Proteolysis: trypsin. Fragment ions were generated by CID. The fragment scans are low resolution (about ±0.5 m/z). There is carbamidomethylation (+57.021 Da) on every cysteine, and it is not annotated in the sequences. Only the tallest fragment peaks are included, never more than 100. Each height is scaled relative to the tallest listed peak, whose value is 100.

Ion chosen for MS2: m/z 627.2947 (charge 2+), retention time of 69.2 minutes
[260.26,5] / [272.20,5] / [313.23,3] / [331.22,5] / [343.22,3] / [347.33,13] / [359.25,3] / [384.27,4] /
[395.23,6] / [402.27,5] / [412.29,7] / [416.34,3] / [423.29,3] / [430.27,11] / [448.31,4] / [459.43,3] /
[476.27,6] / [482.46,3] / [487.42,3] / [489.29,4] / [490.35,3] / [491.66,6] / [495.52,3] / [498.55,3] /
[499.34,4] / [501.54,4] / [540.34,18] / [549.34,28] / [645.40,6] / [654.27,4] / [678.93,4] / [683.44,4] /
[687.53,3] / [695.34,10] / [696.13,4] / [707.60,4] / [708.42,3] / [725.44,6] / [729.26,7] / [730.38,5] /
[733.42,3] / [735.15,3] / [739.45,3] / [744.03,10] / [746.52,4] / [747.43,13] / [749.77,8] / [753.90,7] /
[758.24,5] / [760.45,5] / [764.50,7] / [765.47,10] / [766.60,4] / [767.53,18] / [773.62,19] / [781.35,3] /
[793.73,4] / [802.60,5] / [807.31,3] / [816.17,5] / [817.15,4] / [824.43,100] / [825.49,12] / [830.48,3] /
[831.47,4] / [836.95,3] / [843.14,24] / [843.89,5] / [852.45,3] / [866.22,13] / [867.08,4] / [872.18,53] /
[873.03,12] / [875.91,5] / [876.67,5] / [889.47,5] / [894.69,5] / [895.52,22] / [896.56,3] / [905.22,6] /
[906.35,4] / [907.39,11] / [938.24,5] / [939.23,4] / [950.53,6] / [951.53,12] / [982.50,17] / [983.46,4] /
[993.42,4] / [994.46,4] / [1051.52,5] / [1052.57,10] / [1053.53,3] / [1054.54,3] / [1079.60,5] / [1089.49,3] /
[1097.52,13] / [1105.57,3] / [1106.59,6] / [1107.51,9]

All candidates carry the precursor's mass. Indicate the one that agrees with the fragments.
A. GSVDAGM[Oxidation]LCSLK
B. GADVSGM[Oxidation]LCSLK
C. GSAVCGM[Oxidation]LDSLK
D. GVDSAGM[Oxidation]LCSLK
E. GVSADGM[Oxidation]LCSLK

Answer: D

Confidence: 0.99
Assignments: 260.26 = y2, 272.20 = b3, 331.22 = a4, 347.33 = y3, 359.25 = b4, 402.27 = a5, 412.29 = b5-H2O, 430.27 = b5, 489.29 = y4-H2O, 540.34 = y10-H2O^2+, 549.34 = y10^2+, 747.43 = b8, 767.53 = y6, 824.43 = y7, 825.49 = y7 iso1, 889.47 = b9-H2O, 895.52 = y8, 896.56 = y8 iso1, 907.39 = b9, 982.50 = y9, 983.46 = y9 iso1, 994.46 = b10, 1089.49 = b11-H2O, 1097.52 = y10, 1107.51 = b11